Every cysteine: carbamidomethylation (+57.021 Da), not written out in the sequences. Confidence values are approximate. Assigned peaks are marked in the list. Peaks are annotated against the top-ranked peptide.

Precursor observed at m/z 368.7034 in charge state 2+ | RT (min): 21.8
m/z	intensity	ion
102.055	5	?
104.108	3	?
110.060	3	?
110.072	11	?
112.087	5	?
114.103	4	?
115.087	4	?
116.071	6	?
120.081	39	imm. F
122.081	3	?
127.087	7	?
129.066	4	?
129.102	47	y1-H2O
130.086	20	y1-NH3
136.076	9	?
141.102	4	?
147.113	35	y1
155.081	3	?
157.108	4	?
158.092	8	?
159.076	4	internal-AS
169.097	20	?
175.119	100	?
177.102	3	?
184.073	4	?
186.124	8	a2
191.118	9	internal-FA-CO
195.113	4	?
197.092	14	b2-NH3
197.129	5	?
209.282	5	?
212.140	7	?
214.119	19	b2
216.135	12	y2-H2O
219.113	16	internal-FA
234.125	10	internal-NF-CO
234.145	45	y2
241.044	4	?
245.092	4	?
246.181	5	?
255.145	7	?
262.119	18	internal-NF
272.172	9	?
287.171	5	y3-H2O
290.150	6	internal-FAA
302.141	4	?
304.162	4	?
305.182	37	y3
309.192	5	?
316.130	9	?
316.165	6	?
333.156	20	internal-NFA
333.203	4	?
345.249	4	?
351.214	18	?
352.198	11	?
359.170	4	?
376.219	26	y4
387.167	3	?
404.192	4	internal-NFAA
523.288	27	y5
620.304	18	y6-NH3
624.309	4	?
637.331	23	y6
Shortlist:
1. VNFAASK: 99%
Molecular formula: C33H53N9O10 | Monoisotopic mass: 735.3915 Da

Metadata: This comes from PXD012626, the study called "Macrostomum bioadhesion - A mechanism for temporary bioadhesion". Organism of origin: Macrostomum lignano. Sample conditions: strain: DV1. Protease for the digest: trypsin. Fragmentation was carried out by HCD, with Q Exactive as the instrument.